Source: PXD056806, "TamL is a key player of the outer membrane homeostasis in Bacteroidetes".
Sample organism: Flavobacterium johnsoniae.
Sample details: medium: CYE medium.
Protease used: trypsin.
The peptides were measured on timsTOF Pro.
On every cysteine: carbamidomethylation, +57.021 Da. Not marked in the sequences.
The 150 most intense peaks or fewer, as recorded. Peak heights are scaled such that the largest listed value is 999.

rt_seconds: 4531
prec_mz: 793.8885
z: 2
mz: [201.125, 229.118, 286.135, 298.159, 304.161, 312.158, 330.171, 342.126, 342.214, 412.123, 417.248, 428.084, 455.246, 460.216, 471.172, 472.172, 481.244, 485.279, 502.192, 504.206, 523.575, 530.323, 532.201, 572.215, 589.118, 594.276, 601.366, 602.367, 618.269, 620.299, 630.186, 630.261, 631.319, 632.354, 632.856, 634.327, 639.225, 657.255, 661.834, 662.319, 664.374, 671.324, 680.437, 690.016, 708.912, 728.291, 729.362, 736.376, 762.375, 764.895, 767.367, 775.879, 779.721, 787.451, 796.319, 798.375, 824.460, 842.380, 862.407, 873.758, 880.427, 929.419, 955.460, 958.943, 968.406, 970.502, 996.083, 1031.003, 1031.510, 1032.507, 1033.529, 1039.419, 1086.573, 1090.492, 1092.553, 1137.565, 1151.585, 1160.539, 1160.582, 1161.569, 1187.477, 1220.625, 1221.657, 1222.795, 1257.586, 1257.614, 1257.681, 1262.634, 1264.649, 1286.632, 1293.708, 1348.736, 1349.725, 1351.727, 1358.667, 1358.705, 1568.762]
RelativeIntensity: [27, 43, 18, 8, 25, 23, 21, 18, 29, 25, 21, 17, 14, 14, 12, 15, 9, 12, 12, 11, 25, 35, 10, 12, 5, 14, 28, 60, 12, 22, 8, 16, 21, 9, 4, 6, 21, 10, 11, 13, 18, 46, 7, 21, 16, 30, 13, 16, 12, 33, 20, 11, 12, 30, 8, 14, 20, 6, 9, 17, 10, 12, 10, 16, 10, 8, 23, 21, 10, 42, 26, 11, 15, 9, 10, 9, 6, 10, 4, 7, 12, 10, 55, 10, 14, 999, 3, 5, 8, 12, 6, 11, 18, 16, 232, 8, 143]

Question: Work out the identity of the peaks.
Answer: a2 (201.125); b2 (229.118); y2 (304.161); b3-18 (312.158); b3 (330.171); y3 (417.248); int. PEDE (471.172); int. DEWA (502.192); y4 (530.323); y5 (601.366); y10-18^2+ (620.299); int. PEDEW (657.255); y11-17^2+ (671.324); int. PEDEWA (728.291); y12^2+ (736.376); y6 (787.451); b8-18 (968.406); b9-18 (1039.419); y9 (1160.539); y10 (1257.614); y11 (1358.667)

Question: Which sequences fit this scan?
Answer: DLTPEDEWALLER
Assignment confidence: firm

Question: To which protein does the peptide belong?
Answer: Homospermidine synthase (Spermidine-specific) (SAMN05444388_11543, A0A1M5UYE9), residues 95 to 107 (not unique: other genes encoding it, 1).

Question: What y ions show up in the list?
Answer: y2, y3, y4, y5, y6, y9, y10, y11 and y12.

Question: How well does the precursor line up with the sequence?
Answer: Compared with the calculated m/z (793.8885), the error amounts to 0.0 ppm.

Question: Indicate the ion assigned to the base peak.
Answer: The peak at m/z 1257.614 is the ion y10, which here means the last 10 residues (PEDEWALLER), charge 1+.